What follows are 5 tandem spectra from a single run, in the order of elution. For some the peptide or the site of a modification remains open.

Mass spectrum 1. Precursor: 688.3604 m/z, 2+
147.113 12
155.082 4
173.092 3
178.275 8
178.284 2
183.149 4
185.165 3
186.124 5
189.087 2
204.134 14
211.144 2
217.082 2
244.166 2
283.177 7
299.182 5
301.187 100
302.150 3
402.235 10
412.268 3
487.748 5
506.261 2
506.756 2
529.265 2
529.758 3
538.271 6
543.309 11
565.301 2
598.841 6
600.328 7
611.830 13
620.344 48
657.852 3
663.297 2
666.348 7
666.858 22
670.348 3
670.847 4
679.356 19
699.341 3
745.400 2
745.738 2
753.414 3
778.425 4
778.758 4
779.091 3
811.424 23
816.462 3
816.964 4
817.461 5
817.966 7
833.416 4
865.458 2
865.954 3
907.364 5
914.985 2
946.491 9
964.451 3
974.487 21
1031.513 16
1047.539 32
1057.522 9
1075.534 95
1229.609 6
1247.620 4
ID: [Carbamyl]-VRIMGPNYTPGK
Assignment confidence: 75%
Competing matches: other (25%)
Measured neutral mass: 1374.706 Da
Fragment matches: 147.11 -> y(1) +K | 204.13 -> y(2) +G | 301.19 -> y(3) +P | 402.24 -> y(4) +T | 565.30 -> y(5) +Y | 833.42 -> y(8) +GPN | 964.45 -> y(9) +M | 299.18 -> b(2) +[Carbamyl]-VR | 412.27 -> b(3) +I | 543.31 -> b(4) +M | 600.33 -> b(5) +G | 811.42 -> b(7) +PN | 974.49 -> b(8) +Y | 487.75 -> b(8)²⁺ | 1075.53 -> b(9) +T | 538.27 -> b(9)²⁺ | 1229.61 -> b(11) +PG | 186.12 -> y(2)-H2O | 283.18 -> y(3)-H2O | 1057.52 -> b(9)-H2O | 529.27 -> b(9)-H2O²⁺ | 529.76 -> b(9)-NH3²⁺ | 946.49 -> a(8) | 1047.54 -> a(9) | 679.36 -> prec-H2O²⁺ | 155.08 -> int(GP)

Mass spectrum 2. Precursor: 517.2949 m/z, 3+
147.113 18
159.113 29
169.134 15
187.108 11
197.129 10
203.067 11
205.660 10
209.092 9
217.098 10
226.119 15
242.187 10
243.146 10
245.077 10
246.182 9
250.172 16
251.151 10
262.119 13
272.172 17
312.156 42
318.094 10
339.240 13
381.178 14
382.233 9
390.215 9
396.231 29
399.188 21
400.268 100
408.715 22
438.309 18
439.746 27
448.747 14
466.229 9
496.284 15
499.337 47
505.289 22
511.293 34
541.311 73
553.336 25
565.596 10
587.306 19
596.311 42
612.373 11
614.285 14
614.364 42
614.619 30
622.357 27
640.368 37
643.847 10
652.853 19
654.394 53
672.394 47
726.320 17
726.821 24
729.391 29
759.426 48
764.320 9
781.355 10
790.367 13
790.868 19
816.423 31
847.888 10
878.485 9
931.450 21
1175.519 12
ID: [Carbamyl]-RLIDLHSPSEIVK
Assignment confidence: 65%
Competing matches: other (35%)
Measured neutral mass: 1548.863 Da
Fragment matches: 147.11 -> y(1) +K | 246.18 -> y(2) +V | 672.39 -> y(6) | 759.43 -> y(7) +S | 448.75 -> y(8)²⁺ +H | 505.29 -> y(9)²⁺ +L | 541.31 -> b(4) | 654.39 -> b(5) +L | 396.23 -> b(6)²⁺ +H | 878.49 -> b(7) +S | 439.75 -> b(7)²⁺ | 596.31 -> b(10)²⁺ +PSE | 652.85 -> b(11)²⁺ +I | 496.28 -> y(9)-H2O²⁺ | 587.31 -> b(10)-H2O²⁺ | 643.85 -> b(11)-H2O²⁺ | 511.29 -> prec-H2O³⁺

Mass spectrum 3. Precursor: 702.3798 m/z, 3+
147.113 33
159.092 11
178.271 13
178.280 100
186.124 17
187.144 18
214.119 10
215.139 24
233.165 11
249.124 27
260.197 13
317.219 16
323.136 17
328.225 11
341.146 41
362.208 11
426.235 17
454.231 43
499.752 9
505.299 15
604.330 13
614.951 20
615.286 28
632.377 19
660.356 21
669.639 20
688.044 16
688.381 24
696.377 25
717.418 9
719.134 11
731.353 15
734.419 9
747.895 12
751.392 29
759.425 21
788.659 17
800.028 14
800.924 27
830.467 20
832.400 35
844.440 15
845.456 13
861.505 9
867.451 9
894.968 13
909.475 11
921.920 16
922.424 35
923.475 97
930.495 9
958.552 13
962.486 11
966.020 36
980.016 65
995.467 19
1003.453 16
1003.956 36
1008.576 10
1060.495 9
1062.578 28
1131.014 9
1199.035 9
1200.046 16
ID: [Carbamyl]-GRFYAFGRVFSGLVSTGLK
Assignment confidence: 25%
Competing matches: other (75%)
Measured neutral mass: 2104.118 Da
Fragment matches: 147.11 -> y(1) +K | 260.20 -> y(2) +L | 317.22 -> y(3) +G | 505.30 -> y(5) +ST | 861.51 -> y(9) | 1008.58 -> y(10) +F | 632.38 -> y(12)²⁺ +RV | 734.42 -> y(14)²⁺ +FG | 499.75 -> b(8)²⁺ | 751.39 -> b(13)²⁺ | 800.92 -> b(14)²⁺ +V | 844.44 -> b(15)²⁺ +S | 894.97 -> b(16)²⁺ +T | 923.48 -> b(17)²⁺ +G | 980.02 -> b(18)²⁺ +L | 696.38 -> prec-H2O³⁺

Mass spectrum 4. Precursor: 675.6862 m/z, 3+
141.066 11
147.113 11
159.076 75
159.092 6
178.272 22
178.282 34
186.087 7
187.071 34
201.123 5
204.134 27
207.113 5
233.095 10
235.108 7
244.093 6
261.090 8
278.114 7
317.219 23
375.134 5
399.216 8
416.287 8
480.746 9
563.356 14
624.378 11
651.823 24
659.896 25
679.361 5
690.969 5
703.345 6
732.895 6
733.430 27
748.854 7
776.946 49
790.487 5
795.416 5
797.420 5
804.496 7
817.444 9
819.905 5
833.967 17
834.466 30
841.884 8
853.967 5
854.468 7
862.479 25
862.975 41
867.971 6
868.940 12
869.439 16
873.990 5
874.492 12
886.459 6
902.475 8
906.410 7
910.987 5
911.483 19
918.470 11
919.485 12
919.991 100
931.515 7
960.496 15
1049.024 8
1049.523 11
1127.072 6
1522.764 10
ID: DAN[Deamidated]GNSFATRLSNIFVIGK
Assignment confidence: 85%
Competing matches: DANGN[Deamidated]SFATRLSNIFVIGK (10%)
Positional isomers that this scan does not fully resolve.
Calculated mass: 2024.0327 Da
Cleavages seen: 13 of 18
Species: Homo sapiens
Measured neutral mass: 2024.037 Da
Fragment matches (top candidate): 147.11 -> y(1) +K | 204.13 -> y(2) +G | 317.22 -> y(3) +I | 416.29 -> y(4) +V | 563.36 -> y(5) +F | 790.49 -> y(7) +NI | 624.38 -> y(11)²⁺ | 659.90 -> y(12)²⁺ +A | 733.43 -> y(13)²⁺ +F | 776.95 -> y(14)²⁺ +S | 833.97 -> y(15)²⁺ +N | 862.48 -> y(16)²⁺ +G | 919.99 -> y(17)²⁺ +N[Deamidated] | 187.07 -> b(2) +DA | 853.97 -> y(16)-NH3²⁺ | 910.99 -> y(17)-H2O²⁺ | 911.48 -> y(17)-NH3²⁺ | 159.08 -> a(2) | 201.12 -> int(LS) | 207.11 -> int(SF-CO) | 235.11 -> int(SF) | 244.09 -> int(AN[Deamidated]G) | 834.47 -> y(15)²⁺ M+1 | 854.47 -> y(16)-NH3²⁺ M+1 | 862.98 -> y(16)²⁺ M+1

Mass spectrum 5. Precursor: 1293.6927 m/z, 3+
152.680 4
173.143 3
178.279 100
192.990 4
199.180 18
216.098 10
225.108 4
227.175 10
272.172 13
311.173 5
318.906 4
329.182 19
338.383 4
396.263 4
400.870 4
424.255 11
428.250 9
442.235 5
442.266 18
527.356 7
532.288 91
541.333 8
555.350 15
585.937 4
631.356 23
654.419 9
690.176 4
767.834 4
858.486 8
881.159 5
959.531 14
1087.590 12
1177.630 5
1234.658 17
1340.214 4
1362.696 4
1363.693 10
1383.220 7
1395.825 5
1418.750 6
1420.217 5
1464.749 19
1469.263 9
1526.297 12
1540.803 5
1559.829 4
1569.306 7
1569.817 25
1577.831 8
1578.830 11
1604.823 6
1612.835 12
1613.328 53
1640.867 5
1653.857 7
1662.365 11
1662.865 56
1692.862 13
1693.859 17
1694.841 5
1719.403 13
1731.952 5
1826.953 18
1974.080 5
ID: LISQIVSSITASLRFDGALN[Deamidated]VDLTEFQTNLVPYPR
Assignment confidence: 30%
Competing matches: other (70%)
Measured neutral mass: 3878.056 Da
Fragment matches: 272.17 -> y(2) +PR | 532.29 -> y(4) +PY | 631.36 -> y(5) +V | 858.49 -> y(7) +NL | 959.53 -> y(8) +T | 1087.59 -> y(9) +Q | 1234.66 -> y(10) +F | 1363.69 -> y(11) +E | 1464.75 -> y(12) +T | 1577.83 -> y(13) +L | 1692.86 -> y(14) +D | 1526.30 -> y(27)²⁺ | 1569.82 -> y(28)²⁺ +S | 1613.33 -> y(29)²⁺ +S | 1662.87 -> y(30)²⁺ +V | 1719.40 -> y(31)²⁺ +I | 1826.95 -> y(33)²⁺ +SQ | 227.18 -> b(2) +LI | 442.27 -> b(4) +SQ | 555.35 -> b(5) +I | 654.42 -> b(6) +V | 1731.95 -> b(16) | 1559.83 -> y(13)-H2O | 1604.82 -> y(29)-NH3²⁺ | 1653.86 -> y(30)-H2O²⁺ | 424.26 -> b(4)-H2O | 199.18 -> a(2) | 527.36 -> a(5) | 216.10 -> int(SQ) | 311.17 -> int(ISQ-H2O) | 329.18 -> int(ISQ) | 428.25 -> int(SQIV) | 1578.83 -> y(13) M+1 | 1693.86 -> y(14) M+1

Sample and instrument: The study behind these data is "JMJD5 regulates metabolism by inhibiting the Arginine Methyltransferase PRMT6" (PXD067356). Organisms in this study: Homo sapiens and Mus musculus. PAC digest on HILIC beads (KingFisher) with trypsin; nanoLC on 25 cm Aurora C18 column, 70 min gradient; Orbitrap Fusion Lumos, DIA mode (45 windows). Proteolysis: trypsin. Instrument = Orbitrap Fusion Lumos; fragmentation = HCD.